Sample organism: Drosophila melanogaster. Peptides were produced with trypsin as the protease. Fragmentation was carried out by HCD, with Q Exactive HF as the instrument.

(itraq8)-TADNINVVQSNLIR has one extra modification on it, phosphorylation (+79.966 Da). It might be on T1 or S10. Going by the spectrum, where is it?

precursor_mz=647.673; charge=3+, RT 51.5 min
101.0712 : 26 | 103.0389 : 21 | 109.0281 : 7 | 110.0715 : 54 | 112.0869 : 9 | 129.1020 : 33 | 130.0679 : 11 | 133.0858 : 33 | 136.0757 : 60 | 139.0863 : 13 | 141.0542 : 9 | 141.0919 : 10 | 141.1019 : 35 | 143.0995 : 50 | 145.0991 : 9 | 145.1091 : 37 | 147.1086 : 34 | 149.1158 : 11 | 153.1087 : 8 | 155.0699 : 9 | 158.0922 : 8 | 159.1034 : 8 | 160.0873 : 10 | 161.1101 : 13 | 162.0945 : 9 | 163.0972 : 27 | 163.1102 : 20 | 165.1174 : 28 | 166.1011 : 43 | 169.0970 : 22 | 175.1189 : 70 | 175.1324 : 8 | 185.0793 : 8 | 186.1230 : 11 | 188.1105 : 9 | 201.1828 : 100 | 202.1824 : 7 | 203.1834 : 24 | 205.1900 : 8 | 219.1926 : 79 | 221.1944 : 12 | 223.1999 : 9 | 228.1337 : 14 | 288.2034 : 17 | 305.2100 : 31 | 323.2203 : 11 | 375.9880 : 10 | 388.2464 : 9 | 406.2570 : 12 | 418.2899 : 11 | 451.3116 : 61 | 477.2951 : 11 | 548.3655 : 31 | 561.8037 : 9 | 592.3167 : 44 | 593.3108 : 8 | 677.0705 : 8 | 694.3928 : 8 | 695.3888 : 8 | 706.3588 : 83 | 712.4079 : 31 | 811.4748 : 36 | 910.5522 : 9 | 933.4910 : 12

For b1 at 406.2570, b3 at 592.3167 and b4 at 706.3588, S10 gives a match and placement on T1 gives none. site: S10 | peptide: (itraq8)-TADNINVVQS(ph)NLIR.

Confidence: 99%
Interpreted peaks: 706.3588: b4 | 175.1189: y1 | 592.3167: b3 | 811.4748: y7-98 | 712.4079: y6-98 | 305.2100: intact tag | 101.0712: imm. Q | 288.2034: y2 | 406.2570: b1 | 933.4910: b6 | 477.2951: b2 | 112.0869: imm. R-17 | 910.5522: y8-98 | 158.0922: y1-17